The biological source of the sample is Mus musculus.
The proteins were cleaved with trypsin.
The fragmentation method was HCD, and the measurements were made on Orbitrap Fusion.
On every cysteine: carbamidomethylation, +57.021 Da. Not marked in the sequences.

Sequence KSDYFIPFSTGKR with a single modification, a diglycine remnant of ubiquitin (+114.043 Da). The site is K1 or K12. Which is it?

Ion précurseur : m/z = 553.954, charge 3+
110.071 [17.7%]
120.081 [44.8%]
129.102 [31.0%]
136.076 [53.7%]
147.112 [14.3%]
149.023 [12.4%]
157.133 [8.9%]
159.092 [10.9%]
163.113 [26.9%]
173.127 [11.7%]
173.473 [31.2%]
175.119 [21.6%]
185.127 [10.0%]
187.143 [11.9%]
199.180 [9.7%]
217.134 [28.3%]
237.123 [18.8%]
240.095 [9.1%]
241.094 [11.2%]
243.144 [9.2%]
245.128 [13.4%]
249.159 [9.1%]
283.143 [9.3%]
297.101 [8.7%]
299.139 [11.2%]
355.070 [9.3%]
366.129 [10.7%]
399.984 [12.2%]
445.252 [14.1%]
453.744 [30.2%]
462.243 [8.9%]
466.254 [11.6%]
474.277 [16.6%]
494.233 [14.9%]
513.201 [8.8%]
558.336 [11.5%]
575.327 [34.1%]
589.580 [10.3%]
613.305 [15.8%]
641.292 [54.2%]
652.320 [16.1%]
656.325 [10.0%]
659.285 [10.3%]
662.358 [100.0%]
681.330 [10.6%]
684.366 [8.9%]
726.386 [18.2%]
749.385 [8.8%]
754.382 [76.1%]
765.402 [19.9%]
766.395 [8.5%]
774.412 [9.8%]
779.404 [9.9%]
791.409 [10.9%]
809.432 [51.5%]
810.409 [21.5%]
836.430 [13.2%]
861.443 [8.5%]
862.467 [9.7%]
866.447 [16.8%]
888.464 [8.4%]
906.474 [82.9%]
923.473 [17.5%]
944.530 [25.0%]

K12 bears the modification, and the peptide is KSDYFIPFSTGK[+114.0429]R. The ions y5 at 662.358, b6 at 754.382 and y7 at 906.474 fit K12 and not K1.

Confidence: 0.99
Labelled peaks: y5 (662.358), y7 (906.474), b6 (754.382), b5 (641.292), immonium Y (136.076), y6 (809.432), immonium F (120.081), y4 (575.327), y7(2+) (453.744), int. PF-CO (217.134), y1 (175.119), a6 (726.386), y3 (474.277), b11-H2O(2+) (613.305), b4 (494.233), int. PF (245.128), y6-H2O (791.409), int. SDY (366.129), int. SDYF (513.201), y12(2+) (766.395), y7-H2O (888.464)